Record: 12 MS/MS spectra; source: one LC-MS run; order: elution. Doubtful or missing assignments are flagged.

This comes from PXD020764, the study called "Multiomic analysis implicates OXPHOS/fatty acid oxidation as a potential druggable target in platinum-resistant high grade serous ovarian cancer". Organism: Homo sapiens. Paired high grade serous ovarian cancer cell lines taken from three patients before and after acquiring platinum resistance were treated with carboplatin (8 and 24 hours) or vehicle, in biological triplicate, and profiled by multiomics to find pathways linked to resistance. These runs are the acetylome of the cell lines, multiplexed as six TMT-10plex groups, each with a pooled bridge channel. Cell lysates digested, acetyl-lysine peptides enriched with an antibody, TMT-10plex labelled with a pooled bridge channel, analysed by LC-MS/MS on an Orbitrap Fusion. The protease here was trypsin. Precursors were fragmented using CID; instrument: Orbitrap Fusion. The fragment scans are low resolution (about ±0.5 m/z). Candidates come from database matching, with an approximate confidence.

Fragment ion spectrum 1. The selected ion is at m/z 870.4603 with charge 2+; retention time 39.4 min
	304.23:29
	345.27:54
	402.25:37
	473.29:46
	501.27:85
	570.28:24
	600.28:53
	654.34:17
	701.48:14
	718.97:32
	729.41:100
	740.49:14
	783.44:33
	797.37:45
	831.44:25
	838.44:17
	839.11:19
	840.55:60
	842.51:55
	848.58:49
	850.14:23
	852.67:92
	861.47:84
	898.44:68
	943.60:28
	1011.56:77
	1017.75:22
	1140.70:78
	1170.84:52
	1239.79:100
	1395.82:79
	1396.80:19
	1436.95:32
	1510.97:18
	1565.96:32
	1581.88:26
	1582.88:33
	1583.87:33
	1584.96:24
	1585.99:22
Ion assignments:
m/z 729.41: b5
m/z 1239.79: y10
m/z 501.27: b3
m/z 861.47: parent-18^2+
m/z 1395.82: y12
m/z 1140.70: y9
m/z 1011.56: y8
m/z 898.44: y7
m/z 842.51: b6
m/z 345.27: b1
m/z 600.28: b4
m/z 1170.84: b9
m/z 473.29: a3
m/z 797.37: y6
m/z 402.25: b2
m/z 783.44: b12^2+
m/z 1436.95: b11
m/z 1565.96: b12
m/z 718.97: b11^2+
m/z 304.23: y2
m/z 943.60: b7
m/z 570.28: y4
m/z 1396.80: y12 13C
m/z 654.34: b10^2+
m/z 740.49: y5
m/z 701.48: a5
Rank 1: (tmt)-DGVVEITGK(ac)HEER, probability 99%
Matched intensity: 74% | Stretches of unproven order: none

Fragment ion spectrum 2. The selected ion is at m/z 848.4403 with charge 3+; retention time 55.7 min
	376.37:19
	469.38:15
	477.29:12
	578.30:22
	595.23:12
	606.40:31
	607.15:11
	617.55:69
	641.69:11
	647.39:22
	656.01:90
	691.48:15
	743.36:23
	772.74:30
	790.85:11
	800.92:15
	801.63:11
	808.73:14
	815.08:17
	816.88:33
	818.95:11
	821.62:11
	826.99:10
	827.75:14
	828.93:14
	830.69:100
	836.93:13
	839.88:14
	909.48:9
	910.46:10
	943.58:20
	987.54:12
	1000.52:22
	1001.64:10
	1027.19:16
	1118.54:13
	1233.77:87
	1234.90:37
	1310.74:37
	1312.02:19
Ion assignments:
m/z 656.01: b13^2+
m/z 1233.77: y11
m/z 617.55: y11^2+
m/z 1234.90: y11 13C
m/z 1310.74: b13
m/z 606.40: b12^2+
m/z 772.74: y15^2+
m/z 743.36: b6
m/z 1000.52: b9
m/z 943.58: b8
m/z 800.92: y16^2+
m/z 469.38: b3-18
m/z 1118.54: y10-18 or b22-18^2+
m/z 595.23: y5
m/z 1001.64: b9 13C
m/z 909.48: y8
Rank 1: (tmt)-GAEAANVTGPGGVPVQGSK(ac)YAADR, probability 90%
Matched intensity: 54% | Stretches of unproven order: G1-N6, V7-T8, P10-G12, P14-Q16, G17-K19, Y20-R24

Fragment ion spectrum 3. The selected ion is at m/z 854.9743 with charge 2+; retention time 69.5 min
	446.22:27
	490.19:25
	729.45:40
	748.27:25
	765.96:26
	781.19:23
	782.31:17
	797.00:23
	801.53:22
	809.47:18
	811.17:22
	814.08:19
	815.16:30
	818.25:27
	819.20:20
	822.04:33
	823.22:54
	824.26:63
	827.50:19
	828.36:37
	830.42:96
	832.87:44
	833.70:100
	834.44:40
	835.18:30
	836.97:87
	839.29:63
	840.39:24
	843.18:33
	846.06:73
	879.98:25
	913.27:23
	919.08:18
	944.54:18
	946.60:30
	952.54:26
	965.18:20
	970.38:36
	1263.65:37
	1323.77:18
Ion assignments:
m/z 846.06: parent-18^2+
m/z 1263.65: b10
m/z 446.22: y3
m/z 748.27: b5
m/z 1323.77: y11
m/z 944.54: y8-17
Rank 1: (tmt)-GVTFNVTTVDTK(ac)R, probability 90%
Matched intensity: 14% | Stretches of unproven order: G1-V2, T3-N5, V6-D10, T11-R13

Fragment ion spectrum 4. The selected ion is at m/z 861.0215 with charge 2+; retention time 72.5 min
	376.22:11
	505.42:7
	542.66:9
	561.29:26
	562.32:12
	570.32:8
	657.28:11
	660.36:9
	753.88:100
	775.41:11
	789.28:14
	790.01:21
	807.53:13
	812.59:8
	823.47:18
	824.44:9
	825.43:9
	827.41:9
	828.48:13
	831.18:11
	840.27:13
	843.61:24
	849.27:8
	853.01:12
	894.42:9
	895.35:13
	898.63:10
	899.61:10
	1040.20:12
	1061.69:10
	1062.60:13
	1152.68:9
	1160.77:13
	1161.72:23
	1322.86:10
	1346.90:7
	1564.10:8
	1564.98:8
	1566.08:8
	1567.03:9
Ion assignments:
m/z 561.29: y3
m/z 823.47: y5
m/z 1160.77: b9
m/z 562.32: y3 13C
m/z 376.22: y1
m/z 657.28: b5
m/z 898.63: b7
m/z 1061.69: b8
m/z 827.41: b6
m/z 824.44: y5 13C
m/z 660.36: y4
m/z 894.42: y6
m/z 570.32: b4
Rank 1: (tmt)-GLGLSK(ac)AYVGQK(tmt), probability 99%
Matched intensity: 28% | Stretches of unproven order: G1-L4, G10-Q11

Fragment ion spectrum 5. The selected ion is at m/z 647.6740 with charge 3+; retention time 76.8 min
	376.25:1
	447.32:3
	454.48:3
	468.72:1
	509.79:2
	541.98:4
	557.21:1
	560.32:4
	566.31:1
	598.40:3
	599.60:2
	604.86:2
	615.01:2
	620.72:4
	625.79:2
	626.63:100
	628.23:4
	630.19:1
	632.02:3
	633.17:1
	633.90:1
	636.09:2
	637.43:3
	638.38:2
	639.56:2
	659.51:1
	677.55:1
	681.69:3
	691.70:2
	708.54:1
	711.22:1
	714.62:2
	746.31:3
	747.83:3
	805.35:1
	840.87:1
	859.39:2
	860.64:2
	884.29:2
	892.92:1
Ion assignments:
m/z 541.98: b7^2+
m/z 560.32: y5
m/z 620.72: y10^2+
m/z 746.31: y6
m/z 747.83: b10^2+
m/z 447.32: y4
m/z 598.40: b8^2+
m/z 691.70: b9^2+
Rank 1: (tmt)-RPMSAYM(ox)LWLNASR, probability 75% or (tmt)-RPM(ox)SAYMLWLNASR, probability 15%
The doubt is over which residue is modified.

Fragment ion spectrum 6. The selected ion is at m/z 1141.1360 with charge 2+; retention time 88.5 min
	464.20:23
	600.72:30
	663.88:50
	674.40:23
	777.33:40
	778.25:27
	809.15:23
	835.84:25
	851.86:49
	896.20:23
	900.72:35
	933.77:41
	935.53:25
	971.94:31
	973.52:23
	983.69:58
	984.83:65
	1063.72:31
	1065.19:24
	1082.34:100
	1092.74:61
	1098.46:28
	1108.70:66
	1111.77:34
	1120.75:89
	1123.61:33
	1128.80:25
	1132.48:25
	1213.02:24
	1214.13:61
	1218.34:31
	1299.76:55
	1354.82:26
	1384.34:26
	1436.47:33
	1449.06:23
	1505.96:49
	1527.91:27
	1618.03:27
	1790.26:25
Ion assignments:
m/z 1120.75: y9
m/z 983.69: y8
m/z 933.77: b7
m/z 1618.03: y14
m/z 1132.48: parent-18^2+
m/z 1790.26: y16
m/z 674.40: y5
Rank 1: (tmt)-YVATLGVEVHPLVFHTNR, probability 90%
Matched intensity: 19% | Stretches of unproven order: Y1-V2, A3-T4, L5-V7, E8-V9, P11-V13, F14-R18

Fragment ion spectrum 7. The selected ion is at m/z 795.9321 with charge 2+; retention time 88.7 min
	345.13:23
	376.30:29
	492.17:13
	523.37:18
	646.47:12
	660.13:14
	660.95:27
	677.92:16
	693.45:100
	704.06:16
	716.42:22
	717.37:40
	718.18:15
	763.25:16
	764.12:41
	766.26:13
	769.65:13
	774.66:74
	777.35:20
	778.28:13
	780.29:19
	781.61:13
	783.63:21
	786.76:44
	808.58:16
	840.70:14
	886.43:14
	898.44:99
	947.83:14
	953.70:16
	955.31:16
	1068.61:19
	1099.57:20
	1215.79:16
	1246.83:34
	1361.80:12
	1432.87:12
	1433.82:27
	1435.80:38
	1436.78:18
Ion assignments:
m/z 693.45: y3
m/z 898.44: b6
m/z 786.76: parent-18^2+
m/z 1246.83: y8
m/z 376.30: y1
m/z 345.13: b1
m/z 783.63: b5
m/z 1099.57: y7
m/z 1068.61: b7
m/z 523.37: y2
m/z 808.58: y4
m/z 1215.79: b8
m/z 492.17: b2
Rank 1: (tmt)-DFGSFDK(ac)FK(tmt), probability 99%
Matched intensity: 44% | Stretches of unproven order: G3-F5

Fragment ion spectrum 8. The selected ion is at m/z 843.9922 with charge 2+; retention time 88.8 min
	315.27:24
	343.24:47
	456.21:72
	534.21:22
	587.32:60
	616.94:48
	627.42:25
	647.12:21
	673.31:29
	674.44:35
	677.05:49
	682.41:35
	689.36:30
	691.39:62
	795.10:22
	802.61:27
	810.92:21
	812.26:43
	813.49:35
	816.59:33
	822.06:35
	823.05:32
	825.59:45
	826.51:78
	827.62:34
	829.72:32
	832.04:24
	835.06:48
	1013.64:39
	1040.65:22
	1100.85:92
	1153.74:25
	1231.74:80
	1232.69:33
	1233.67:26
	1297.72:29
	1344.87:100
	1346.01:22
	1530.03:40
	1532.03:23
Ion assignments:
m/z 1344.87: y13
m/z 1100.85: y11
m/z 1231.74: y12
m/z 826.51: b5-18
m/z 456.21: b2
m/z 587.32: b3
m/z 835.06: parent-18^2+
m/z 343.24: b1
m/z 1013.64: y10
m/z 674.44: b4
m/z 827.62: b5-18 13C
m/z 816.59: a5
m/z 1232.69: y12 13C
m/z 673.31: y13^2+
m/z 1297.72: b10
m/z 1153.74: b8
m/z 315.27: a1 or y3-18
m/z 534.21: y6
m/z 1040.65: b7
m/z 1346.01: y13 13C
m/z 647.12: y7
Rank 1: (tmt)-ILMSK(ac)PVLSGGTGR, probability 99%
Matched intensity: 59% | Stretches of unproven order: K5-V7, S9-G10, G11-R14

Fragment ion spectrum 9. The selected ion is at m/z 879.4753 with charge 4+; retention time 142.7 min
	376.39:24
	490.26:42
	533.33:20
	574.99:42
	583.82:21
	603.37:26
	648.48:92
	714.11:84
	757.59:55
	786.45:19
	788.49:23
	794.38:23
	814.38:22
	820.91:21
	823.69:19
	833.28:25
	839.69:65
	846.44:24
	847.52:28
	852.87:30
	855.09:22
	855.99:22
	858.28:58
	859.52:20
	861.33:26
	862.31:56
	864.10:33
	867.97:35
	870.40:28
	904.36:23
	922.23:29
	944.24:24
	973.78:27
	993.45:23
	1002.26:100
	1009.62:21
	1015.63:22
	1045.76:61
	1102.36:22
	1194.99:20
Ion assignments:
m/z 1045.76: y8
m/z 847.52: y6
m/z 376.39: y1
m/z 794.38: y13^2+
m/z 1015.63: b13^2+
m/z 1102.36: y16^2+
Rank 1: (tmt)-SISDM(ox)WTM(ox)VK(tmt)QMTDVLLTPATDALK(tmt), probability 25% or (tmt)-SISDM(ox)WTMVK(tmt)QM(ox)TDVLLTPATDALK(tmt), probability 15% or (tmt)-DIHHRFVRDEIQC(cam)VIATIAFGM(ox)GINK(tmt), probability 10% or (tmt)-SISDMWTM(ox)VK(tmt)QM(ox)TDVLLTPATDALK(tmt), probability 10% or something else, probability 40%

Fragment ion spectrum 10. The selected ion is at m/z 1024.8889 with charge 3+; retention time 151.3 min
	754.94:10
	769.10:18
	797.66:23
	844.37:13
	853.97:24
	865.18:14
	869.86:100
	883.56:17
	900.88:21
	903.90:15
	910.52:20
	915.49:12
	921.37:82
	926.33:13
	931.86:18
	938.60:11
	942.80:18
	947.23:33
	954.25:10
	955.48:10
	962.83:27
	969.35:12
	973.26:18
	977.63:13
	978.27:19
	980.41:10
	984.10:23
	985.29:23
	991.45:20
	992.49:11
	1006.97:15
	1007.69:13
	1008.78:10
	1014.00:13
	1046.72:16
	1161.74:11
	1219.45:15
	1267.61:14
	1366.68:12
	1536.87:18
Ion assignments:
m/z 853.97: b13^2+
m/z 797.66: b12^2+
m/z 1536.87: b11 or y11
m/z 769.10: y11^2+ or b11^2+
m/z 903.90: b14^2+
m/z 1219.45: b19^2+
m/z 1006.97: y15^2+
m/z 1267.61: y8
m/z 1366.68: y9
m/z 1161.74: b18^2+
m/z 954.25: b15^2+
Rank 1: (tmt)-GILTLK(ac)YPIEHGIVTNWDDMEK(tmt), probability 90%
Matched intensity: 22% | Stretches of unproven order: G1-Y7, P8-G12, N16-D18, M20-K22

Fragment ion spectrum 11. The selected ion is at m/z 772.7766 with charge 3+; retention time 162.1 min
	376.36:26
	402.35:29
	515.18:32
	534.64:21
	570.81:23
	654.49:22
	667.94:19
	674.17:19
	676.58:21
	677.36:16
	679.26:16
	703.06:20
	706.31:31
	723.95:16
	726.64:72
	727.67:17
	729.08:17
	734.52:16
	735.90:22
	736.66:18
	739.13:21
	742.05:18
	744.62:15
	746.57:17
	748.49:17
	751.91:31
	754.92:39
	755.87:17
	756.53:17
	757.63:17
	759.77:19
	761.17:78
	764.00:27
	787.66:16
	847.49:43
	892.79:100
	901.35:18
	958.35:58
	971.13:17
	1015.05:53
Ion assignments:
m/z 892.79: b16-18^2+
m/z 726.64: b13-18^2+
m/z 958.35: b17^2+
m/z 1015.05: b18^2+
m/z 847.49: y7
m/z 515.18: y4
m/z 402.35: y3
m/z 654.49: b4
m/z 735.90: b13^2+
Rank 1: (tmt)-VLVLLSGGVDSTVC(cam)TALLNR, probability 90%
Matched intensity: 39% | Stretches of unproven order: V1-L4, L5-V13, C14-A16, N19-R20

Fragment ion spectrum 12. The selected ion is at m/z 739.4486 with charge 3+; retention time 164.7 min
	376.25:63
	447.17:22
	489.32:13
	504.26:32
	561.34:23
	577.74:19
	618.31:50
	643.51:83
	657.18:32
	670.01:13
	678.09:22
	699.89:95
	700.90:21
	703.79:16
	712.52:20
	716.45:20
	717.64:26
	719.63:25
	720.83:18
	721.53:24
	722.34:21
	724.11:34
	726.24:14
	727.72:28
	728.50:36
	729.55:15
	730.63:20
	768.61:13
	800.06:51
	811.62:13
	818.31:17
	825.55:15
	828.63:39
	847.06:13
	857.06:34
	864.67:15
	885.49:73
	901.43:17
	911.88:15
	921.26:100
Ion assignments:
m/z 921.26: b17^2+
m/z 699.89: b11^2+
m/z 643.51: b10^2+
m/z 885.49: b16^2+
m/z 376.25: y1
m/z 800.06: b13^2+
m/z 618.31: y5
m/z 828.63: b14^2+
m/z 857.06: b15^2+
m/z 504.26: y3
m/z 561.34: y4
m/z 447.17: y2
m/z 818.31: y7
m/z 901.43: b7
Rank 1: (tmt)-TTLTAAITK(ac)ILAEGGGAK(tmt), probability 99%
Matched intensity: 57% | Stretches of unproven order: T1-I7, T8-I10, A12-E13